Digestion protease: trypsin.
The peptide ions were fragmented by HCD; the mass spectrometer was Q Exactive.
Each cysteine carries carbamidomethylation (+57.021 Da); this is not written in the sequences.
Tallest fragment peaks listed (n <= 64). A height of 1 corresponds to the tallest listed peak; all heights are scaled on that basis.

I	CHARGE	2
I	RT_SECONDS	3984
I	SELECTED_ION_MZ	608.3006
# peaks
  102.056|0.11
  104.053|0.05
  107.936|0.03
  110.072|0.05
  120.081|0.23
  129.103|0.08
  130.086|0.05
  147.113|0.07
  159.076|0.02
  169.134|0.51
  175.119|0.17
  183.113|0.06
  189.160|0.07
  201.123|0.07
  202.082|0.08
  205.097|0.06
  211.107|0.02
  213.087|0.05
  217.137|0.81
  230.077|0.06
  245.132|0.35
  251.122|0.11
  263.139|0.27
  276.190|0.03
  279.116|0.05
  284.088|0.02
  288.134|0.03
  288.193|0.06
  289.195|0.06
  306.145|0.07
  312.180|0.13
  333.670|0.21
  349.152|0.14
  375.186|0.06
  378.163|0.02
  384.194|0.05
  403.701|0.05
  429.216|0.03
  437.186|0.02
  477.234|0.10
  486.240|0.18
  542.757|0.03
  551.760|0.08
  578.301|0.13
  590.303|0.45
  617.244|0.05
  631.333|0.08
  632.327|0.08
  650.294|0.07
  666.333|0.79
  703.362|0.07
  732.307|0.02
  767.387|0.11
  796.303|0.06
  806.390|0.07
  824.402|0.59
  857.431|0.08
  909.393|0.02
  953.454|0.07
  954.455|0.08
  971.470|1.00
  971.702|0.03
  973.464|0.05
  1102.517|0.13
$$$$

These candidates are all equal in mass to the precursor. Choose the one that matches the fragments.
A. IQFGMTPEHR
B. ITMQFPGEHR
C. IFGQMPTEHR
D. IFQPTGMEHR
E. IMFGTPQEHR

IMFGTPQEHR (E).

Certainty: high, 99%
Fragment assignments: y1 at 175.119, y2 at 312.180, y5 at 666.333, y5^2 at 333.670, y6 at 767.387, y6^2 at 384.194, y7 at 824.402, y8 at 971.470, y8^2 at 486.240, y9 at 1102.517, y9^2 at 551.760, b2 at 245.132, y6-H2O^2 at 375.186, y7-H2O at 806.390, y7-H2O^2 at 403.701, y8-H2O at 953.454, y8-H2O^2 at 477.234, y9-H2O^2 at 542.757, a2 at 217.137, int GT at 159.076, int FG at 205.097, int MF-CO at 251.122, int MF at 279.116, int FGT-H2O at 288.134, int FGT at 306.145, int MFGT at 437.186, E immonium at 102.056, M immonium at 104.053, H immonium at 110.072, F immonium at 120.081, y8-H2O+i at 954.455